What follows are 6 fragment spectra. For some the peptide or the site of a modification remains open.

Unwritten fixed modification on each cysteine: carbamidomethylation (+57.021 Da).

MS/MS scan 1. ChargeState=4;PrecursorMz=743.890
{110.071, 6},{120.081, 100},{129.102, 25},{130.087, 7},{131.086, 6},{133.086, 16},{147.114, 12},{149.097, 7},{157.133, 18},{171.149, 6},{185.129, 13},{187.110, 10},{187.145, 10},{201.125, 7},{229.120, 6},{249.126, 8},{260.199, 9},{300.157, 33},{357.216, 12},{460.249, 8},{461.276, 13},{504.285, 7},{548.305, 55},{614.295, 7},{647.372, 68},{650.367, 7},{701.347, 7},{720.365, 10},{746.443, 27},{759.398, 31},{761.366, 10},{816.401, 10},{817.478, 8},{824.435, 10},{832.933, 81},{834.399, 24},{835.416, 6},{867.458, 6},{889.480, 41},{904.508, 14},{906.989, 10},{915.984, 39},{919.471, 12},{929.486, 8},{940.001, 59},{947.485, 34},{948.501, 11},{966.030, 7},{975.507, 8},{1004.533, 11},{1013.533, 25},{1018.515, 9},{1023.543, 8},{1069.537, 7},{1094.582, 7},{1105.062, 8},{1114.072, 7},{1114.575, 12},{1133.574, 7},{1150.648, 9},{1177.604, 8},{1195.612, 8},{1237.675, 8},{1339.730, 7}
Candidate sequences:
1) LDKFTDGGLFTLFVRDQDSAVVSSNIK: 0.99
Elemental formula: C133H210N34O43
Backbone bonds with an ion: 18 of 26
Fragment annotation: 120.081 (immonium F), 129.102 (y(1)-H2O), 130.087 (y(1)-NH3), 147.114 (y(1)), 187.110 (internal VS), 201.125 (a(2)), 229.120 (b(2)), 249.126 (internal FT), 260.199 (y(2)), 357.216 (b(3)), 461.276 (y(4)), 504.285 (b(4)), 548.305 (y(5)), 647.372 (y(6)), 701.347 (y(13)-NH3²⁺), 720.365 (b(6)), 746.443 (y(7)), 759.398 (y(14)²⁺), 816.401 (b(8)-H2O), 817.478 (y(8)), 824.435 (y(15)-NH3²⁺), 832.933 (y(15)²⁺), 834.399 (b(8)), 889.480 (y(16)²⁺), 904.508 (y(9)), 929.486 (b(9)-H2O), 940.001 (y(17)²⁺), 947.485 (b(9)), 1004.533 (y(18)-H2O²⁺), 1013.533 (y(18)²⁺), 1069.537 (b(19)-H2O²⁺), 1105.062 (b(20)-H2O²⁺), 1114.072 (b(20)²⁺), 1114.575 (b(20)²⁺ M+1), 1177.604 (b(11)-H2O), 1195.612 (b(11))

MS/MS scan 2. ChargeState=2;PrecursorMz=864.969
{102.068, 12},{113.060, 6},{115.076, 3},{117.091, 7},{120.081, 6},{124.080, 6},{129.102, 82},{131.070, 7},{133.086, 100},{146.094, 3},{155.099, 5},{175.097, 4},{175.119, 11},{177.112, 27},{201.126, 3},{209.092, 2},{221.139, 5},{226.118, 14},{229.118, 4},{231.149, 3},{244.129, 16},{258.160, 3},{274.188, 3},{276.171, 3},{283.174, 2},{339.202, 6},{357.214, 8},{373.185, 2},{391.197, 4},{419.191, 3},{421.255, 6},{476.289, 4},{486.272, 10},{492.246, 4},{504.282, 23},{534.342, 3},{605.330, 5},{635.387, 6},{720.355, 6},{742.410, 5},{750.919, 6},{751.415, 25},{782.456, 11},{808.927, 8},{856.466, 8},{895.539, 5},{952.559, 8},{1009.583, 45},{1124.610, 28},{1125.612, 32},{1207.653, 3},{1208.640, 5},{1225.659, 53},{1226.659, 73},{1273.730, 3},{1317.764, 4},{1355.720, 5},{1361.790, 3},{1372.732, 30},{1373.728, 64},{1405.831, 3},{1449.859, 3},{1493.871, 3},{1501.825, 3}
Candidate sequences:
1) LDKFTDGGLFTLFVR: 0.99
Elemental formula: C82H125N19O22
Backbone bonds with an ion: 13 of 14
Fragment annotation: 120.081 (immonium F), 175.119 (y(1)), 201.126 (a(2)), 229.118 (b(2)), 274.188 (y(2)), 339.202 (b(3)-H2O), 357.214 (b(3)), 391.197 (internal DKF), 421.255 (y(3)), 476.289 (a(4)), 486.272 (b(4)-H2O), 492.246 (internal DKFT), 504.282 (b(4)), 534.342 (y(4)), 605.330 (b(5)), 635.387 (y(5)), 720.355 (b(6)), 750.919 (y(13)²⁺), 782.456 (y(6)), 895.539 (y(7)), 952.559 (y(8)), 1009.583 (y(9)), 1124.610 (y(10)), 1125.612 (y(10) M+1), 1207.653 (y(11)-H2O), 1208.640 (y(11)-NH3), 1225.659 (y(11)), 1226.659 (y(11) M+1), 1372.732 (y(12))

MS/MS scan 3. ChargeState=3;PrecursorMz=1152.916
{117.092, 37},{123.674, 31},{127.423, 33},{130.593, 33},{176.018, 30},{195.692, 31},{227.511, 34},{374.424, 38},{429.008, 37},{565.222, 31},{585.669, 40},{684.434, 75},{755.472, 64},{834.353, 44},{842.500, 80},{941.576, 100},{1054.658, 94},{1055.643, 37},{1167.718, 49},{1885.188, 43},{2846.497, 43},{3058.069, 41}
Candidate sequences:
1) DYSQATWSQNFISSIVGACSSLIVSAPLDVIK: 0.60
Fragment annotation: 565.222 (b(5)), 684.434 (y(6)), 755.472 (y(7)), 834.353 (b(7)-H2O), 842.500 (y(8)), 941.576 (y(9)), 1054.658 (y(10)), 1167.718 (y(11))

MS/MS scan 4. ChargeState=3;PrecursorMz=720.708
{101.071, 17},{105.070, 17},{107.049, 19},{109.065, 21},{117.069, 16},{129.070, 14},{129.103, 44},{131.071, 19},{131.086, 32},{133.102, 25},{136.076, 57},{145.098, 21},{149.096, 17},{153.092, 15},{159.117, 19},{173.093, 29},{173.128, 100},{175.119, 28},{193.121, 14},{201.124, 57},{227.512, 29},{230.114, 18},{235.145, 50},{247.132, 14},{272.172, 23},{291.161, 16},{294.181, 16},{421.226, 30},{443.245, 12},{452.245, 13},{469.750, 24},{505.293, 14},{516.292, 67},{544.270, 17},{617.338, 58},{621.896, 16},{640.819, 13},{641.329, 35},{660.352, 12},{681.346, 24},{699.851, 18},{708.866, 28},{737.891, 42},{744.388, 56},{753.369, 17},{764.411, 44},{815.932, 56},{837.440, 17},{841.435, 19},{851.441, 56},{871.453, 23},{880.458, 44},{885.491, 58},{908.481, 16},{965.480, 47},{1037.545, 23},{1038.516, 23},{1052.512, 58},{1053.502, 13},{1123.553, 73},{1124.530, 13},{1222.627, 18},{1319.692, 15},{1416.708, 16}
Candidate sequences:
1) TVSKAQEPPVASNSFTPFPR: 0.99
Elemental formula: C97H150N26O30
Backbone bonds with an ion: 14 of 19
Fragment annotation: 101.071 (immonium Q), 173.128 (a(2)), 175.119 (y(1)), 201.124 (b(2)), 235.145 (b(5)-H2O²⁺), 272.172 (y(2)), 294.181 (internal PPV), 421.226 (b(8)²⁺), 469.750 (b(9)²⁺), 516.292 (y(4)), 617.338 (y(5)), 660.352 (y(12)²⁺), 699.851 (y(13)-H2O²⁺), 708.866 (y(13)²⁺), 744.388 (b(7)), 764.411 (y(6)), 841.435 (b(8)), 851.441 (y(7)), 871.453 (b(17)²⁺), 965.480 (y(8)), 1037.545 (b(10)), 1052.512 (y(9)), 1123.553 (y(10)), 1222.627 (y(11)), 1319.692 (y(12)), 1416.708 (y(13))

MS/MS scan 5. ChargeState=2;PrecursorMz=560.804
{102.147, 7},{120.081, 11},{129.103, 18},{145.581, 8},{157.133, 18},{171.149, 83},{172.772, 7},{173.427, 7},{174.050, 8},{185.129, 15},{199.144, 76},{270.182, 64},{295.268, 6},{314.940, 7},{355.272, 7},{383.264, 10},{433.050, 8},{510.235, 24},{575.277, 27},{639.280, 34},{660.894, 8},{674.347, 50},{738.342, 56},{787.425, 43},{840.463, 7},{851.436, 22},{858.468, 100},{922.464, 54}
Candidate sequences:
1) VVAIVESTM[+15.9949]R: 0.99
Elemental formula: C47H85N13O16S
Backbone bonds with an ion: 5 of 9
Fragment annotation: 157.133 (internal AI-CO), 171.149 (a(2)), 185.129 (internal AI), 199.144 (b(2)), 270.182 (b(3)), 355.272 (a(4)), 383.264 (b(4)), 510.235 (y(4)), 575.277 (y(5)-CH4SO), 639.280 (y(5)), 674.347 (y(6)-CH4SO), 738.342 (y(6)), 851.436 (y(7)), 858.468 (y(8)-CH4SO), 922.464 (y(8))

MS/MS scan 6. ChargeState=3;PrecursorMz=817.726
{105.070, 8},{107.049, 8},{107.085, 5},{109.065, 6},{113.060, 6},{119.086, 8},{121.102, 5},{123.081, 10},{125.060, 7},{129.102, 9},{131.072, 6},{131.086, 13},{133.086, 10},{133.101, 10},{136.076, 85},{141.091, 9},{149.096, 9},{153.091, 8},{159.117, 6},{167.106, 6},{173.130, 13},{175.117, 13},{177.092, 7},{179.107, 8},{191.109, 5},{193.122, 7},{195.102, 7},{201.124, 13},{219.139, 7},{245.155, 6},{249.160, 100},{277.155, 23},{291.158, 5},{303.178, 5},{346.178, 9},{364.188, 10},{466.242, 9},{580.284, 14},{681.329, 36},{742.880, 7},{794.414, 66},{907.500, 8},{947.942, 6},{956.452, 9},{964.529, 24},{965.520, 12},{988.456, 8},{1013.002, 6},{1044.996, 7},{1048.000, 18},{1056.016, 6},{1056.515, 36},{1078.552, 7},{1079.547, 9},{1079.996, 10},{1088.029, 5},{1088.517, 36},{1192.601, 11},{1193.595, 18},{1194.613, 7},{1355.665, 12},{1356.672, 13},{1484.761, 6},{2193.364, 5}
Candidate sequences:
1) YISLNDM[+15.9949]DKYNNGILTNYQR: 0.99
Elemental formula: C106H163N29O36S
Backbone bonds with an ion: 13 of 19
Fragment annotation: 136.076 (immonium Y), 173.130 (internal IS-CO), 175.117 (y(1)), 201.124 (internal IS), 249.160 (a(2)), 277.155 (b(2)), 303.178 (y(2)), 346.178 (b(3)-H2O), 364.188 (b(3)), 466.242 (y(3)), 580.284 (y(4)), 681.329 (y(5)), 794.414 (y(6)), 907.500 (y(7)), 964.529 (y(8)), 1056.016 (y(18)-CH4SO²⁺), 1078.552 (y(9)), 1088.029 (y(18)²⁺), 1192.601 (y(10)), 1355.665 (y(11)), 1356.672 (y(11) M+1)

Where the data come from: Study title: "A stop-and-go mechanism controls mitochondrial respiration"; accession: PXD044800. The sample was sourced from Saccharomyces cerevisiae. Proteolysis was carried out with trypsin. Source instrument: Orbitrap Exploris 480.